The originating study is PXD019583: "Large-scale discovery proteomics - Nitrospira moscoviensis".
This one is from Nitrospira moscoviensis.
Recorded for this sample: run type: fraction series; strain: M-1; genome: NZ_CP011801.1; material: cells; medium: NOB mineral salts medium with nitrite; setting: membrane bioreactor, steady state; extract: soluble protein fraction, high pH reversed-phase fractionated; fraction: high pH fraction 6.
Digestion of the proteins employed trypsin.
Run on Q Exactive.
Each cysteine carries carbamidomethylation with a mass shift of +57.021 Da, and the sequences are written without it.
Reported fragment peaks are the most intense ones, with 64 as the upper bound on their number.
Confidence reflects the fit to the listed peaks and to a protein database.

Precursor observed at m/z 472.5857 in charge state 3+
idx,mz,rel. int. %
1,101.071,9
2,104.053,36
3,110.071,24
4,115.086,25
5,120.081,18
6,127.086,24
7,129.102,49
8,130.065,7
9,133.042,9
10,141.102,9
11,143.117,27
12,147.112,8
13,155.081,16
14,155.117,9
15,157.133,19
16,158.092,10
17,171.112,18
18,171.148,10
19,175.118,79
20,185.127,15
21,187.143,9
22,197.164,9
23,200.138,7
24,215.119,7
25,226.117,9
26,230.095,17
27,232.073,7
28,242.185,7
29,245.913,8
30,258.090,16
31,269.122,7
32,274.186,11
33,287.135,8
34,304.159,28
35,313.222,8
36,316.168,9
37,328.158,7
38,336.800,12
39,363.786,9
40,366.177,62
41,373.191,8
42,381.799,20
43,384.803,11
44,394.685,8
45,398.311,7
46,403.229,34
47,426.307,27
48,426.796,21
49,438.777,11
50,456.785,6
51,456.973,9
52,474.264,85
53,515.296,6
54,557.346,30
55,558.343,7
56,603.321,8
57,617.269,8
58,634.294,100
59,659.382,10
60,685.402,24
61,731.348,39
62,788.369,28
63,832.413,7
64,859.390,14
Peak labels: 104.053 (M immonium), 127.086 (int GP-CO), 133.042 (C(cam) immonium), 143.117 (int AV-CO), 155.081 (int GP), 157.133 (int LA-CO), 158.092 (y1-NH3), 171.112 (int AV), 175.118 (y1), 185.127 (int LA), 226.117 (int AGP), 230.095 (int PC-CO), 232.073 (int CA), 242.185 (b2), 258.090 (int PC), 287.135 (y2-NH3), 304.159 (y2), 313.222 (b3), 316.168 (int AIM), 366.177 (y6++), 373.191 (int IMAG), 394.685 (y7++), 398.311 (a4), 403.229 (y3), 426.307 (b4), 474.264 (y4), 557.346 (b5), 617.269 (y5-NH3), 634.294 (y5), 685.402 (b7), 731.348 (y6), 788.369 (y7)
Sequences that fit:
- KLAIMAGPCAVER [99%]
Formula: C60H106N18O17S2; Calculated monoisotopic mass: 1414.7425 Da; From protein: Phospho-2-dehydro-3-deoxyheptonate aldolase (aroF, A0A0K2G860); Protein's organism: Nitrospira moscoviensis; Precursor neutral mass: 1414.735 Da; Order taken from the database: K1-L2